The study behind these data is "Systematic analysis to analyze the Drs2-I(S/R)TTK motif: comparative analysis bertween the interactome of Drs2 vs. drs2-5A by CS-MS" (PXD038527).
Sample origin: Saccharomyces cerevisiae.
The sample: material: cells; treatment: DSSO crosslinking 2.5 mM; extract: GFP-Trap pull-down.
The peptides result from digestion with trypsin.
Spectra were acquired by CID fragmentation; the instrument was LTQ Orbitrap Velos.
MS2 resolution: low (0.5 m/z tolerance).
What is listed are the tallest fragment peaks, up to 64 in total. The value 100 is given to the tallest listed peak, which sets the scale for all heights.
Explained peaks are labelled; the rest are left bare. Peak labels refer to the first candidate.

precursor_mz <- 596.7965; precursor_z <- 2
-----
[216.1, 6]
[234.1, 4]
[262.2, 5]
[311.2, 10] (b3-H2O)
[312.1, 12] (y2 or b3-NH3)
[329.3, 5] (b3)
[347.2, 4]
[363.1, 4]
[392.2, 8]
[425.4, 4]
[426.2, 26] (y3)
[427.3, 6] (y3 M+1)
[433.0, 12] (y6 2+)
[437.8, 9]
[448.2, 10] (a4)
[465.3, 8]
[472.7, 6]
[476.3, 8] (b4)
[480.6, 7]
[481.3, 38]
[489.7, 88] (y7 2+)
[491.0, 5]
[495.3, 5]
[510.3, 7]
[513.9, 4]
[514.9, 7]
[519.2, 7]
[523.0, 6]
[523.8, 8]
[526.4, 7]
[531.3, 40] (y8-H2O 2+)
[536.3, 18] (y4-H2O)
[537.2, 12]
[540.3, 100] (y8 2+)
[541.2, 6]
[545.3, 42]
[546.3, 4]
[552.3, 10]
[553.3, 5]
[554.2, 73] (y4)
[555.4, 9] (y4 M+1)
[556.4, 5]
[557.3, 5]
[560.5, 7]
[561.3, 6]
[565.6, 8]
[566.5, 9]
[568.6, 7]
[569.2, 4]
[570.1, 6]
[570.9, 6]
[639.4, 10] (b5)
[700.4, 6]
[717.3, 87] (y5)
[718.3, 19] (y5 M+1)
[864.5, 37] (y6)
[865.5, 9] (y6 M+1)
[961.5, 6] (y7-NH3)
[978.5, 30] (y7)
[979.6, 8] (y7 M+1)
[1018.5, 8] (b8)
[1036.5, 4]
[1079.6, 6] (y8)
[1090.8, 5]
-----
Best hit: ITNFYQNHR 99%
Modified residues: none
Cleavages seen: 7 of 8
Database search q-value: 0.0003
Measured neutral mass: 1191.578 Da
Residues the ladder does not order: N7-H8